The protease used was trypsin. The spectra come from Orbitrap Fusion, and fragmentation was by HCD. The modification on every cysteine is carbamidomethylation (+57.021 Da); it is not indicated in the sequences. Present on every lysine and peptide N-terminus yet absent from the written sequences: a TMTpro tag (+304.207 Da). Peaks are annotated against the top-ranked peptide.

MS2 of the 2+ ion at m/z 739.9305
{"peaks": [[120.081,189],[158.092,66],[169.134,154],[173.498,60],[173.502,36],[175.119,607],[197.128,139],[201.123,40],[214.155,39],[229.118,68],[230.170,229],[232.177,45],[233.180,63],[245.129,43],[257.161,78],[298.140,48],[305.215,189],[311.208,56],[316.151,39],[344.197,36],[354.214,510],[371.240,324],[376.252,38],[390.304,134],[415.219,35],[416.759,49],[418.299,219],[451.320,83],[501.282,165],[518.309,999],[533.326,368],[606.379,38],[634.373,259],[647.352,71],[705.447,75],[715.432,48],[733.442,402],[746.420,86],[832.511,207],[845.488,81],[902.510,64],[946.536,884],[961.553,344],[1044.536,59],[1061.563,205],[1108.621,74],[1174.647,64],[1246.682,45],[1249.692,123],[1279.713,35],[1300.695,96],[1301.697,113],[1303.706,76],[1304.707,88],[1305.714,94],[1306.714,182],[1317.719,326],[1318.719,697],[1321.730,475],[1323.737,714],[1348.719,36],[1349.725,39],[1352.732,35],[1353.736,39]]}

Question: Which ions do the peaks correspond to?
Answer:
120.081 Imm-F
158.092 y1-NH3
169.134 internal-PV-CO
175.119 y1
197.128 internal-PV
201.123 internal-TV
229.118 internal-VE
245.129 internal-FP
257.161 y2-NH3
298.140 internal-DTV-H2O
305.215 intact tag
316.151 internal-DTV
344.197 internal-FPV
354.214 y3-NH3
371.240 y3
390.304 a1
415.219 internal-DTVV
418.299 b1
501.282 y4-NH3
518.309 y4
533.326 b2
606.379 a3
634.373 b3
647.352 y5
705.447 a4
715.432 b4-H2O
733.442 b4
746.420 y6
832.511 b5
845.488 y7
946.536 y8
961.553 b6
1044.536 y9-NH3
1061.563 y9
1108.621 b7

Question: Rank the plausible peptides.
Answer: LDTVVEFPVR
Reliability: confident

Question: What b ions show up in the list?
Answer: b1, b2, b3, b4, b5, b6 and b7.